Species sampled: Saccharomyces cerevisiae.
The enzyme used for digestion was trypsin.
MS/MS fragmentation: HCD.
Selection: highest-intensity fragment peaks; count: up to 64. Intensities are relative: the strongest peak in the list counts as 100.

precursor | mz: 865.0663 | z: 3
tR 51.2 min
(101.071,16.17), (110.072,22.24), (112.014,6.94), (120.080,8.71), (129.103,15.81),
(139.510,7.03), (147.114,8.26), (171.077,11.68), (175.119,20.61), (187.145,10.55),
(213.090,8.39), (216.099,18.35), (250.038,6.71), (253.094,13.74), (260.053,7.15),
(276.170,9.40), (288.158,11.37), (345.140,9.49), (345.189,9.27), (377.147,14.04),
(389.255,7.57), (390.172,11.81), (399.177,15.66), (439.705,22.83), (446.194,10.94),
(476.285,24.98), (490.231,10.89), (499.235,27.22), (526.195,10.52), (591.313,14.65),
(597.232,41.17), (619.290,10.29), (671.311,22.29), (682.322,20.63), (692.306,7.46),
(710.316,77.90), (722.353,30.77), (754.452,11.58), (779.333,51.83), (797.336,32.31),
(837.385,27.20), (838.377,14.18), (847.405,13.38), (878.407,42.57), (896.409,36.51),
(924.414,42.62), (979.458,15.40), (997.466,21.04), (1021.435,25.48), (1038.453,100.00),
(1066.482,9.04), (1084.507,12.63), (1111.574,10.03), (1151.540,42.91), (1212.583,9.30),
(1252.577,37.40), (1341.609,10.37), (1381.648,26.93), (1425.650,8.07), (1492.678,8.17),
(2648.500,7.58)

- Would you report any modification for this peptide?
  Negative.

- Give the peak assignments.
  y1 175.12
y2 276.17
y3 389.26
y4 476.29
y5 591.31
y6 722.35
y7 837.39
y8 924.41
y9 1038.45
y10 1151.54
y11 1252.58
y12 1381.65
b2 253.09
b5 526.20
b6 597.23
b7 710.32
b8 797.34
b8++ 399.18
b9 896.41
b10 997.47
b10++ 499.24
b11 1084.51
b13 1341.61
b13++ 671.31
y9-NH3 1021.44
y12-H2O++ 682.32
y13-NH3 1492.68
b7-H2O 692.31
b8-H2O 779.33
b8-H2O++ 390.17
b9-H2O 878.41
b9-H2O++ 439.71
b10-H2O 979.46
b10-H2O++ 490.23
b11-H2O 1066.48
internal-SQ 216.10
internal-SVT 288.16
internal-SQE 345.14
internal-TSQE 446.19
Imm-Q 101.07
Imm-H 110.07

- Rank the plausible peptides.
  HDEGSAISVTSQETLNSDMDSLTR (very high, 99%)

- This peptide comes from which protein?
  Nuclear control of ATPase protein 2 (NCA2, Q12374), residues 379 to 402.